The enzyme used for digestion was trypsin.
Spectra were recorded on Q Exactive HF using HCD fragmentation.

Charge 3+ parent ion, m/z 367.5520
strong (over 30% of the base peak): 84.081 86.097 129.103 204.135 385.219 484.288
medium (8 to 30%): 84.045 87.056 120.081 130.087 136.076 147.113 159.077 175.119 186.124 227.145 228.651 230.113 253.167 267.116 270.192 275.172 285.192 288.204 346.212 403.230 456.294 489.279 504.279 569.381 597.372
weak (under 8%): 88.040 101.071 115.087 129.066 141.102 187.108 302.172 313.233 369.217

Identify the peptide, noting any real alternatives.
{"LRDVLTGAAGK": "99%"}

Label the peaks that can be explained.
84.081  imm K-NH3
86.097  imm L/I
88.040  imm D
101.071  int GA-CO
129.066  int GA
129.103  y1-H2O
130.087  y1-NH3
147.113  y1
159.077  int TG
186.124  y2-H2O
187.108  y2-NH3
204.135  y2
230.113  int TGA
253.167  b2-NH3
270.192  b2
275.172  y3
346.212  y4
369.217  b7-H2O++
385.219  b3
403.230  y5
456.294  a4
484.288  b4
504.279  y6
569.381  a5
597.372  b5

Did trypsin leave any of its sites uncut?
1 skipped, after R2.

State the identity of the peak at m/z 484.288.
m/z 484.288 is assigned as b4, that is, the first 4 residues (LRDV), charge 1+.